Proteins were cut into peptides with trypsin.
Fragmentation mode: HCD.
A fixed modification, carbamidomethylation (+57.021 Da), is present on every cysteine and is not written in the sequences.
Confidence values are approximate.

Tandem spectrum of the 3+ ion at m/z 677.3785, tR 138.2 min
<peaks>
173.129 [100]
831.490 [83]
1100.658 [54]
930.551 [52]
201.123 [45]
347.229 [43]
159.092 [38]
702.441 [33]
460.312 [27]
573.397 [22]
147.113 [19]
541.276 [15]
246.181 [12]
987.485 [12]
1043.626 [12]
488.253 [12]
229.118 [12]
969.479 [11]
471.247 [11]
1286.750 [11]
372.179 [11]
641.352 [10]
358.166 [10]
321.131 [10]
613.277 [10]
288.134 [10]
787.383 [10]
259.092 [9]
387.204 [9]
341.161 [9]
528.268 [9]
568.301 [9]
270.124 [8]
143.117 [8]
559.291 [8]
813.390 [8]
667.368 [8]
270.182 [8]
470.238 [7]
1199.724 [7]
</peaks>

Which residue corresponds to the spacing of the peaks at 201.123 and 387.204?
Subtraction gives 186.081, which matches the residue mass of tryptophan (W) (186.079).

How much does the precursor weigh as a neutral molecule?
It is 2029.114 Da, since (m/z − 1.00728) × 3 gives that value.

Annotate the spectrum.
[(147.113, "y1"), (159.092, "imm(W)"), (173.129, "a2"), (201.123, "b2"), (229.118, "internal-VE"), (246.181, "y2"), (259.092, "internal-EE"), (270.124, "internal-WT-H2O"), (270.182, "internal-VGL"), (288.134, "internal-WT"), (347.229, "y3"), (372.179, "internal-EEI"), (387.204, "b3"), (460.312, "y4"), (470.238, "b4-H2O"), (471.247, "internal-LVEE"), (488.253, "b4"), (541.276, "b5-H2O"), (559.291, "b5"), (573.397, "y5"), (702.441, "y6"), (813.390, "b8-H2O"), (831.490, "y7"), (930.551, "y8"), (969.479, "b10-H2O"), (987.485, "b10"), (1043.626, "y9"), (1100.658, "y10"), (1199.724, "y11"), (1286.750, "y12")]

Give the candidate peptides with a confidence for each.
TVWTAGQSVGLVEEILTVK, firm

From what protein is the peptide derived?
2-nitropropane dioxygenase (B9G79_08345, A0A1Z3N7X3, Bdellovibrio bacteriovorus), residues 291 to 309.

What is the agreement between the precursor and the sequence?
Theoretical m/z 677.3771; mass error +2.0 ppm.

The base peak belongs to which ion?
The ion observed at m/z 173.129 is a2. It represents the first 2 residues (TV), charge 1+, minus CO.

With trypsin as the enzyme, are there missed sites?
Count: 0.